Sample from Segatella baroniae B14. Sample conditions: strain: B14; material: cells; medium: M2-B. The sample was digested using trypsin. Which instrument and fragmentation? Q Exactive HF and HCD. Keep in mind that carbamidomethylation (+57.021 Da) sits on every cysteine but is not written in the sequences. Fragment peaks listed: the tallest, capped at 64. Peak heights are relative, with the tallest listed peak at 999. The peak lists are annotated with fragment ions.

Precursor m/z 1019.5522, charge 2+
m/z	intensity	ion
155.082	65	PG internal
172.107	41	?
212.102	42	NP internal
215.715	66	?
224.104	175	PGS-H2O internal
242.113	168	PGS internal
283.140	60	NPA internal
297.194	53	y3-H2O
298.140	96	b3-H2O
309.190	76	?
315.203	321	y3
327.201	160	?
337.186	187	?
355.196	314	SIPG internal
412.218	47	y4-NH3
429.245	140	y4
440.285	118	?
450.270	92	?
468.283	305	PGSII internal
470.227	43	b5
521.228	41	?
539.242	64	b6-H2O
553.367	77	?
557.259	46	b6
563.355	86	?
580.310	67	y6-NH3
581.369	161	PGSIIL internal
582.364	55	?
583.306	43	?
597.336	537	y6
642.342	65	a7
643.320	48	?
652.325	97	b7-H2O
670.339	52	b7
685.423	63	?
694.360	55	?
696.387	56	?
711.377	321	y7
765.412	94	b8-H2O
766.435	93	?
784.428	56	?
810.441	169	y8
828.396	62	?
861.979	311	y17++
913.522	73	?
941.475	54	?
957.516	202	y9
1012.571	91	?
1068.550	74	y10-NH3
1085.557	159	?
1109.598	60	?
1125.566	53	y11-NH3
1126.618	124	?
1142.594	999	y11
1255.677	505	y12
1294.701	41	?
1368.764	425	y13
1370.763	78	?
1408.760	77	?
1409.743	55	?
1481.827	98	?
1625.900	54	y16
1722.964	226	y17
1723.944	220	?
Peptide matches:
* DSIPGSIILGQFVNPANPAK, probability 99%
Modifications: none | Chemical formula: C92H148N24O28 | Monoisotopic mass: 2037.0895 Da | Error: +0.2 ppm | Bond coverage: 13 of 19 | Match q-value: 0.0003 | Residues whose order the peaks leave open: D1-I3, G10-Q11, P15-A16, P18-K20